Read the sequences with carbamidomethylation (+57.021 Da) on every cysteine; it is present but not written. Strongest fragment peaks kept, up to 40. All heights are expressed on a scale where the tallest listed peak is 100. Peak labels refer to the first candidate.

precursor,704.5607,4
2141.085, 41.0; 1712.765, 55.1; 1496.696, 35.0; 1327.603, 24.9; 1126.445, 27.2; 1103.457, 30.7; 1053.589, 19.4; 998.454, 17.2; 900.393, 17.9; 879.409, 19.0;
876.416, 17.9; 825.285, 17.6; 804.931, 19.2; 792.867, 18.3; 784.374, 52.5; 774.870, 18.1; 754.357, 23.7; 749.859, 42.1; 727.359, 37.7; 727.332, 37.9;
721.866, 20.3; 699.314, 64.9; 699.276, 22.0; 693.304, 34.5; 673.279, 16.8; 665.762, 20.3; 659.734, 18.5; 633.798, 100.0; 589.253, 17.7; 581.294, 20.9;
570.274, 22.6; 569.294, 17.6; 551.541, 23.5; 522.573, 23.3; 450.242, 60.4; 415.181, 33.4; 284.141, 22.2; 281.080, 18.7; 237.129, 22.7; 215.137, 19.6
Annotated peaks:
450.242 → y3
727.359 → y5
1103.457 → y8
754.357 → b7
633.798 → b11++
699.314 → b12++
1496.696 → b13
1712.765 → b15
900.393 → b16++
Suggested sequence: HVVETMGLFHDMVSESCENYFQR [90%]
Mods: only the fixed ones
Calculated mass: 2814.2200 Da
Error: -2.2 ppm
Bonds covered: 8 of 22
From protein: Dynein axonemal heavy chain 8 (Dnah8, Q91XQ0)
Protein positions: 3249-3271
Precursor neutral mass: 2814.214 Da
Order not shown by the fragments: H1-G7, L8-D11, S14-E15, C17-E18, N19-Y20, F21-R23

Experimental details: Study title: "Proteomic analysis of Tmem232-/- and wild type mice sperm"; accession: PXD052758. The sample is from Mus musculus. Sample conditions: material: sperm from caudal epididymis; time: 8 weeks old; multiplexed genotypes: Tmem232 knockout and wild type. For digestion, trypsin was used. The instrument was timsTOF Pro. Fragments with a clear isotope pattern were recalculated as singly charged ions.